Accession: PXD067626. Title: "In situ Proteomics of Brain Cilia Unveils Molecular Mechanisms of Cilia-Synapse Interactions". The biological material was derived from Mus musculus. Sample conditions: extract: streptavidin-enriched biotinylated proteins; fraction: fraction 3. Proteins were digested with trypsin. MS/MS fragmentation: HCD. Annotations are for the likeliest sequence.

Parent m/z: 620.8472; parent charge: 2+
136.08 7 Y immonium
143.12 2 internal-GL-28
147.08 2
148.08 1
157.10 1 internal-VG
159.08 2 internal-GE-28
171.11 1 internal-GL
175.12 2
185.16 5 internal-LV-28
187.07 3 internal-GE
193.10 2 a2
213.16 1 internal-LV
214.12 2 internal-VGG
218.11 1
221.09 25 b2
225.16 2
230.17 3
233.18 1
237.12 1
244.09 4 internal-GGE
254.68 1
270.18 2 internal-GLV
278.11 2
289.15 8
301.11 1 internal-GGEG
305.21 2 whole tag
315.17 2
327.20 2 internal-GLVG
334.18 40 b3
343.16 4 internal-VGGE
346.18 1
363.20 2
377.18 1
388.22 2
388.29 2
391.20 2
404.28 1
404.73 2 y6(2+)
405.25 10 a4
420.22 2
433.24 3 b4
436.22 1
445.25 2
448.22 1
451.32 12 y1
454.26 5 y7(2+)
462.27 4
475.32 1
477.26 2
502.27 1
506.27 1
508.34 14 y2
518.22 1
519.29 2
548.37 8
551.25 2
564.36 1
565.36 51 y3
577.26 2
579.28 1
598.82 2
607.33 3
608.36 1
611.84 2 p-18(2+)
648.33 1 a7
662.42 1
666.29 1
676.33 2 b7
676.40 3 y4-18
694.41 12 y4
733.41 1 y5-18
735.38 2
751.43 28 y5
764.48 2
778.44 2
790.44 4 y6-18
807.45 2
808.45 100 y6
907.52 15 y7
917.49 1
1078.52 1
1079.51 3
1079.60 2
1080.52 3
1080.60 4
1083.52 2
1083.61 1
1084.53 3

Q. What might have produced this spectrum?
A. YGLVGGEGGK[+304.2071]
Conf.: 99%
Runners-up: none found

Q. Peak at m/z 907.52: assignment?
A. For m/z 907.52, the assignment is y7: the last 7 residues (VGGEGGK), charge 1+.